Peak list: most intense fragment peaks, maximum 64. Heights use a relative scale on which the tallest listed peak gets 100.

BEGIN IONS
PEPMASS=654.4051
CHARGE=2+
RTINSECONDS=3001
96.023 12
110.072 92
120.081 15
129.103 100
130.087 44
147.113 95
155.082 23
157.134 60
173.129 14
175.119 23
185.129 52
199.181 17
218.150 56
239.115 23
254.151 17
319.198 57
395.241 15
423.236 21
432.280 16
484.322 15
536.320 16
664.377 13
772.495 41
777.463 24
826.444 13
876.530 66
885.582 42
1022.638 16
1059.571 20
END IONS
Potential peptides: {"ALTHLQLVITAK": "high"}
Calculated monoisotopic mass: 1306.7973 Da; Precursor mass error: -1.2 ppm; Cleavages seen: 10 of 11; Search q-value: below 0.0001
Identified fragments: immonium H at 110.072; y1-H2O at 129.103; y1-NH3 at 130.087; y1 at 147.113; a2 at 157.134; b2 at 185.129; y2 at 218.150; internal TH at 239.115; y3 at 319.198; a4 at 395.241; b4 at 423.236; y4 at 432.280; b5 at 536.320; b6 at 664.377; y7 at 772.495; b7 at 777.463; b8 at 876.530; y8 at 885.582; y9 at 1022.638

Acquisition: organism=Microbacterium sp. For digestion, trypsin was used. The experiment used Q Exactive HF as its mass spectrometer.